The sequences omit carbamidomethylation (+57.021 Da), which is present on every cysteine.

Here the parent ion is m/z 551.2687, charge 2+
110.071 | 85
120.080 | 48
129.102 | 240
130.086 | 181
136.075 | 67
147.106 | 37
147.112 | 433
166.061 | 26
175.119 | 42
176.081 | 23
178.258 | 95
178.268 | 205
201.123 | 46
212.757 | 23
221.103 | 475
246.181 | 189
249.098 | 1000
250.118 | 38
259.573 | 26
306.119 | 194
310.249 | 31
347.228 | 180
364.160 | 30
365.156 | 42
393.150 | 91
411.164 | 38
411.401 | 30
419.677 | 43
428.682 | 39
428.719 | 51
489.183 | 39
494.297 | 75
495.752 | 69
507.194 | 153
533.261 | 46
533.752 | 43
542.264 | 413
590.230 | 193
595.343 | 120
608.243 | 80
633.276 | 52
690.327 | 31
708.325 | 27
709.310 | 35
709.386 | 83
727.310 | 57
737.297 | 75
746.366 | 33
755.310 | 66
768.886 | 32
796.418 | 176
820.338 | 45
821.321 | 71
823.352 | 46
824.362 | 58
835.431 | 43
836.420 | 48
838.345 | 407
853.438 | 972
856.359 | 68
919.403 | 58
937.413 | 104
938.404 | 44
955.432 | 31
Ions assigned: y1 +K (147.112), y2 +V (246.181), y3 +T (347.228), y4 +F (494.297), y5 +T (595.343), y6 +N (709.386), y7 +S (796.418), y8 +G (853.438), y9²⁺ +H (495.752), b2 +[-17.0265]-QH (249.098), b3 +G (306.119), b4 +S (393.150), b5 +N (507.194), b6 +T (608.243), b7 +F (755.310), b8 +T (856.359), b8²⁺ (428.682), b9 +V (955.432), y1-H2O (129.102), y1-NH3 (130.086), y8-H2O (835.431), y8-NH3 (836.420), b5-H2O (489.183), b6-H2O (590.230), b7-H2O (737.297), b8-H2O (838.345), b8-H2O²⁺ (419.677), b9-H2O (937.413), b9-NH3 (938.404), a2 (221.103), a4 (365.156), a7 (727.310), precursor-H2O²⁺ (542.264), int TV (201.123), imm. H (110.071), imm. F (120.080)
Potential peptides:
1. [-17.0265]-QHGSNTFTVK (confident)
Modified residues: cyclisation to pyroglutamate on the N-terminus
Calculated monoisotopic mass: 1100.5251 Da
Precursor mass error: -2.0 ppm
Matched intensity: 83%
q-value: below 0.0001
Protein: Bridging integrator 1 (BIN1, A0A2I3N379)
Residues: 273-282
Observed mass: 1100.523 Da
Order taken from the database: none

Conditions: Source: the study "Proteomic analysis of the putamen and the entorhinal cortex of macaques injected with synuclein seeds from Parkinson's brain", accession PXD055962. Recorded for this sample: organism: Papio (baboon). Digestion enzyme: trypsin. The instrument was Orbitrap Fusion Lumos, and the fragmentation method was HCD.